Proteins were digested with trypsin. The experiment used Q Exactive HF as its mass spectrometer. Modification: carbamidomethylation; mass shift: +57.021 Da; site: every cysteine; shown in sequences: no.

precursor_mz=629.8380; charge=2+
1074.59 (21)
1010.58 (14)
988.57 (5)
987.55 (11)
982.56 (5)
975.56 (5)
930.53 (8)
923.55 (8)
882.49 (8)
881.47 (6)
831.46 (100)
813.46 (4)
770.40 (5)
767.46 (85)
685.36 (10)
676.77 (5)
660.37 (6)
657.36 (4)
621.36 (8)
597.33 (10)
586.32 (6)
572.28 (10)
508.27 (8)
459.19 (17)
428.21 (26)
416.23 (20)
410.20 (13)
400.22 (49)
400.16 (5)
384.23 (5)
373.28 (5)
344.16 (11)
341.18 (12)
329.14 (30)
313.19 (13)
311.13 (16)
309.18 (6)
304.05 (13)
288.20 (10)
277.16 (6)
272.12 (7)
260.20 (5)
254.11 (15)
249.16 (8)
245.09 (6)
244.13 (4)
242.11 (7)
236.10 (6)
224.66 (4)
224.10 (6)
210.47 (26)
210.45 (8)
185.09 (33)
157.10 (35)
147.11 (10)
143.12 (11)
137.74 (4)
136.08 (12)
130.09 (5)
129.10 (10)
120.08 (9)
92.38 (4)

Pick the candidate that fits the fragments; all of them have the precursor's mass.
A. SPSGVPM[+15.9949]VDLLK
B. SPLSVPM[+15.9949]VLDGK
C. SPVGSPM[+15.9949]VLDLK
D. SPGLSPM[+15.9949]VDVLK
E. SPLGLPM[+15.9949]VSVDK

SPSGVPM[+15.9949]VDLLK, labeled A. Count the b and y ions that match: 13 for A, 4 for B, 9 for C, 6 for D and 4 for E.

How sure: 99%
Marked peaks: 831.46: y7 | 767.46: y7-CH4SO | 400.22: a5 | 157.10: a2 | 185.09: b2 | 329.14: b4 | 428.21: b5 | 1074.59: y10 | 416.23: y7^2 | 459.19: int. PM[+15.9949]VD | 311.13: b4-H2O | 254.11: b3-H2O | 1010.58: y10-CH4SO | 410.20: b5-H2O | 341.18: int. PSGV | 987.55: y9 | 344.16: int. VPM[+15.9949] | 572.28: int. PM[+15.9949]VDL | 147.11: y1 | 129.10: y1-H2O | 685.36: int. PM[+15.9949]VDLL | 923.55: y9-CH4SO | 930.53: y8 | 242.11: int. PSG | 272.12: b3 | 245.09: int. PM[+15.9949] | 224.10: int. PSG-H2O | 586.32: y11^2 | 130.09: y1-NH3 | 373.28: y3 | 260.20: y2 | 244.13: a3 | 813.46: y7-H2O